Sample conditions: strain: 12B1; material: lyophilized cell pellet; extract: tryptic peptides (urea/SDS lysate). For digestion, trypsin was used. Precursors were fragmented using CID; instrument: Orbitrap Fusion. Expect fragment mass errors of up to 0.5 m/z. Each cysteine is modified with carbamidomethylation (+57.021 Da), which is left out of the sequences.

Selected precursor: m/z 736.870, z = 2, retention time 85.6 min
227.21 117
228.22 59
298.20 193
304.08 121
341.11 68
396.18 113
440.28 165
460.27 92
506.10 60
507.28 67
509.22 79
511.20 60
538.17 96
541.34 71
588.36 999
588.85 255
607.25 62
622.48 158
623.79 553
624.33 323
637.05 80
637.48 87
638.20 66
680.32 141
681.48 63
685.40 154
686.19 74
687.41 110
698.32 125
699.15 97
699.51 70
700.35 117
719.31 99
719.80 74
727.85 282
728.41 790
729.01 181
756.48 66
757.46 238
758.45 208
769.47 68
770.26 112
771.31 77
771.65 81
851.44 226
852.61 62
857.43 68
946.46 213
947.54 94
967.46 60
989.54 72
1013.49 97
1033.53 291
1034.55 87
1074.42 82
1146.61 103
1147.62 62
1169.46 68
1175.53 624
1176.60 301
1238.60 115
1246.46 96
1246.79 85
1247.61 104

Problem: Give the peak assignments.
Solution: y(2) +ER = 304.08, y(4) +SD = 506.10, y(5) +M = 637.48, y(7) +DV = 851.44, y(10) +PNI = 1175.53, y(10)^2+ = 588.36, y(11) +A = 1246.46, y(11)^2+ = 623.79, y(12)^2+ +L = 680.32, b(2) +LL = 227.21, b(3) +A = 298.20, b(5) +PN = 509.22, b(6) +I = 622.48, b(9) +DVM = 967.46, b(11) +SD = 1169.46, y(8)-18 = 946.46, y(6)-17 or b(7)-18 = 719.31, prec-18^2+ = 727.85, y(7) iso1 = 852.61, y(8)-18 iso1 = 947.54, y(10) iso1 = 1176.60

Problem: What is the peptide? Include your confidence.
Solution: LLAPNIDVMSDER [0.99]